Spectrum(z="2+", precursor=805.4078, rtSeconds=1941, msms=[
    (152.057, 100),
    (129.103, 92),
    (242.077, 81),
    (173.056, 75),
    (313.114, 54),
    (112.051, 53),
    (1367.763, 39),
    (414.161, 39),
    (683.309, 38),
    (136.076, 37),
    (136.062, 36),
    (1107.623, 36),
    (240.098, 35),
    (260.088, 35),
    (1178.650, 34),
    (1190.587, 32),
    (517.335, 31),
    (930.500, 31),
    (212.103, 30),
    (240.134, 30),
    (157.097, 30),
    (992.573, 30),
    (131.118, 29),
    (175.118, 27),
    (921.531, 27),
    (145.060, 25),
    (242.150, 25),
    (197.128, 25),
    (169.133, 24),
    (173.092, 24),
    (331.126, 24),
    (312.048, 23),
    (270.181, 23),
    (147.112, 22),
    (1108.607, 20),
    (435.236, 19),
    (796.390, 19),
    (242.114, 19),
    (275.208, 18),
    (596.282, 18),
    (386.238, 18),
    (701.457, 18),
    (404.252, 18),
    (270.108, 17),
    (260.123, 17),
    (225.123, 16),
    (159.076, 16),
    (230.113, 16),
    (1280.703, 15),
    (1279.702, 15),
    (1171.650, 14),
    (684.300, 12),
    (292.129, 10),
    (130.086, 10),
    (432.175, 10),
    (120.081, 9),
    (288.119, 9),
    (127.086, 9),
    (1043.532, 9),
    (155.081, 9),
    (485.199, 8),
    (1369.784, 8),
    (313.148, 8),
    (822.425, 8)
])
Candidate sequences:
1. (carb)-ESATADAGYAILEKK | 99%
PTMs: carbamylation on the N-terminus | Mass error: +1.0 ppm | Matched intensity: 53% | Cleavages seen: 12 of 14 | Taxon: Homo sapiens | Measured neutral mass: 1608.801 Da | Order not shown by the fragments: G8-Y9, A10-I11
Labelled peaks:
129.10 → y1-H2O
130.09 → y1-NH3
136.08 → imm. Y
145.06 → a1
147.11 → y1
155.08 → internal AT-H2O
159.08 → internal SA
173.06 → b1
173.09 → internal AT
242.08 → b2-H2O
242.11 → internal SAT-H2O
260.09 → b2
260.12 → internal SAT
270.11 → internal TAD-H2O
275.21 → y2
288.12 → internal TAD
292.13 → internal AGY
313.11 → b3-H2O
331.13 → b3
386.24 → y3-H2O
404.25 → y3
414.16 → b4-H2O
432.18 → b4
485.20 → b5-H2O
517.34 → y4
701.46 → y6
796.39 → prec-H2O++
921.53 → y8
992.57 → y9
1107.62 → y10
1178.65 → y11
1279.70 → y12
1280.70 → y12 isotope

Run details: The sample material stems from Homo sapiens. Cleavage enzyme: trypsin. Ion dissociation was performed by HCD.